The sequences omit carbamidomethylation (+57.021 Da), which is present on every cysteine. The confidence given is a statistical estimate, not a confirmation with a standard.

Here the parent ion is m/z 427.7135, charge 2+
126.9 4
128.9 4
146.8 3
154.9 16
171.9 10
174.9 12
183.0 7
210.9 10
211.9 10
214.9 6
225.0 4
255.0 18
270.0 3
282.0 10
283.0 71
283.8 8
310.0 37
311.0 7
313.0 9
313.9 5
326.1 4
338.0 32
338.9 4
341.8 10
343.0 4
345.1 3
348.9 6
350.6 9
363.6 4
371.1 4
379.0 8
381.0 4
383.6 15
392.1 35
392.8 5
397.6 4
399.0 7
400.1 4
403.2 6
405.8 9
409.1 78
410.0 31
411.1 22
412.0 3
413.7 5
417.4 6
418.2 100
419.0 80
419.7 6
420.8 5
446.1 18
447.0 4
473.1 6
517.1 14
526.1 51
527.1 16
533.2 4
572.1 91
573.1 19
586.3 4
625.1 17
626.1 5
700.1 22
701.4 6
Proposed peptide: PGYAQYR (moderate, 65%); alternatively PGYQAYR (very low, 5%); alternatively other (very low, 30%)
The peaks leave doubt about the order of one residue pair.
Explained peaks (best match):
m/z 126.9: a2
m/z 154.9: b2
m/z 174.9: y1
m/z 338.0: y2
m/z 350.6: y5 2+
m/z 371.1: b4-H2O
m/z 379.0: y6 2+
m/z 517.1: b5
m/z 700.1: y5

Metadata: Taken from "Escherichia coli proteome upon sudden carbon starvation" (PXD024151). This sample is of Escherichia coli origin. Sample conditions: material: cells. Protein digestion was performed with trypsin. How were the spectra acquired? On LTQ Orbitrap Elite, using CID. Fragment m/z values are accurate only to about 0.5.